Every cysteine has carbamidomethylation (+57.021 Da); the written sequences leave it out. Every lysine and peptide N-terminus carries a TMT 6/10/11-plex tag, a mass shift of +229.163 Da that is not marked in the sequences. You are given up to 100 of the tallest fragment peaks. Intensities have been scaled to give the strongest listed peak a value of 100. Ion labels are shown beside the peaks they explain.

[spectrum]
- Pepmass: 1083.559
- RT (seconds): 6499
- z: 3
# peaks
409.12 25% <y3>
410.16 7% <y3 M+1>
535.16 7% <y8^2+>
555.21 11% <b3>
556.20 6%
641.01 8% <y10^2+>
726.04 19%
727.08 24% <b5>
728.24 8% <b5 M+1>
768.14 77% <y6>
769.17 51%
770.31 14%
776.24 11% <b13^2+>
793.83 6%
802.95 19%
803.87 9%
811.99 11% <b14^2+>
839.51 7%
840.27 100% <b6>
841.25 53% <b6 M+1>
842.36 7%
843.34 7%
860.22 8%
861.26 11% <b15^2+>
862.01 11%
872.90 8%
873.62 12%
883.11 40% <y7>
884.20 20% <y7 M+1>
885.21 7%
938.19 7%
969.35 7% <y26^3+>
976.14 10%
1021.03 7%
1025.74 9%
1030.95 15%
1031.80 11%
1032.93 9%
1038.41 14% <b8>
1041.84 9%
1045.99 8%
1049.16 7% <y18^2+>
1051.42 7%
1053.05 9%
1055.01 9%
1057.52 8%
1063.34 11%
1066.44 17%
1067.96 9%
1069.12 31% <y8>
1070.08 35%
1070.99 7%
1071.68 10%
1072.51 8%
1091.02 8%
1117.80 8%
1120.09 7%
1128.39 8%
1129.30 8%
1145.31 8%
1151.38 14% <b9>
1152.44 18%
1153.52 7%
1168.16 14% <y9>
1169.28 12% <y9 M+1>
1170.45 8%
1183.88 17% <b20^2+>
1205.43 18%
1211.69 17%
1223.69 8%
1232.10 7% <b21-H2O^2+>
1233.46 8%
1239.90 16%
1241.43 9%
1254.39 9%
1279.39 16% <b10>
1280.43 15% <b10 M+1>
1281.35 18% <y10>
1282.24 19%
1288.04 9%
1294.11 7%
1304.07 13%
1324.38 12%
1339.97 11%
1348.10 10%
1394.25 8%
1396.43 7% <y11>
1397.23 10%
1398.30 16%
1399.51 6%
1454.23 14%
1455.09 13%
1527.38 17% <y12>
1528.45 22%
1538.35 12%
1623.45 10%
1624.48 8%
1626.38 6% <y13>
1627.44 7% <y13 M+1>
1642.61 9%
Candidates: {"LPDTALPTLQNGTAVMDLVWDPFDPHR": "very strong, 99%"}
Chemical formula: C144[13C]4H227N36[15N]O43S
Calculated monoisotopic mass: 3247.6539 Da
Matched intensity: 44%
Cleavages seen: 17 of 26
Protein's organism: Mus musculus
Observed mass: 3247.655 Da

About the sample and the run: The sample under study is from Mus musculus. Cleavage enzyme: trypsin. Frag. method: CID. Fragment masses are of low resolution, good to about 0.5 m/z.